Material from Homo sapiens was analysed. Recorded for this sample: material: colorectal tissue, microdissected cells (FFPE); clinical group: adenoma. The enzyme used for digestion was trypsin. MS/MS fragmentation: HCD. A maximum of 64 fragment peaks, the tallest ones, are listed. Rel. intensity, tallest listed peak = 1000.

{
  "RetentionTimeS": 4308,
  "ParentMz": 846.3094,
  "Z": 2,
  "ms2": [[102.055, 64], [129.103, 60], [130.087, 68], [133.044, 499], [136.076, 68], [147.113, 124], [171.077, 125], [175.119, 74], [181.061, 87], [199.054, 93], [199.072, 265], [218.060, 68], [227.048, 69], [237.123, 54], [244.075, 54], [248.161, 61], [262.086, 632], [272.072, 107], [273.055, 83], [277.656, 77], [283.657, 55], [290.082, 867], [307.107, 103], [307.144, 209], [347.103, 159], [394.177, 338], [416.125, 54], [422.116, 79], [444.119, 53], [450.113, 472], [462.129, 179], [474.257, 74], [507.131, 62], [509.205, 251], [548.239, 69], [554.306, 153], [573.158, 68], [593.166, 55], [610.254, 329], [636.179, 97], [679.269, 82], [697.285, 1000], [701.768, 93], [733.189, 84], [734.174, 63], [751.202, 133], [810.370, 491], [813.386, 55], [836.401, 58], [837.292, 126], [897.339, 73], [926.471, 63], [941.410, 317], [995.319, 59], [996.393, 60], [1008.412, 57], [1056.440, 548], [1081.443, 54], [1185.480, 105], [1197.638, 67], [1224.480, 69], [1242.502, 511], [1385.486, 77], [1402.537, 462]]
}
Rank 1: C[Carbamidomethyl]EC[Carbamidomethyl]GEDMLSTDSC[Carbamidomethyl]K
Conf.: 0.99
Runners-up: none close
Mods: carbamidomethylation on C1, carbamidomethylation on C3 and carbamidomethylation on C13; Formula: C62H102N18O29S4; Monoisotopic mass: 1690.5943 Da; Error: +5.9 ppm; Matched intensity: 76%; Backbone bonds with an ion: 12 of 13; Order not fixed by the main ion series: C1-E2
Peak assignments: 102.06 [imm E]; 129.10 [y1-18]; 130.09 [y1-17]; 133.04 [a1]; 147.11 [y1]; 218.06 [int. C[Carbamidomethyl]G]; 262.09 [a2]; 272.07 [b2-18]; 290.08 [b2]; 307.14 [y2]; 347.10 [int. EC[Carbamidomethyl]G]; 394.18 [y3]; 422.12 [a3]; 450.11 [b3]; 462.13 [int. C[Carbamidomethyl]GED]; 507.13 [b4]; 509.21 [y4]; 610.25 [y5]; 636.18 [b5]; 679.27 [y6-18]; 697.29 [y6]; 701.77 [y12^2]; 733.19 [b6-18]; 751.20 [b6]; 810.37 [y7]; 941.41 [y8]; 1056.44 [y9]; 1185.48 [y10]; 1242.50 [y11]; 1402.54 [y12]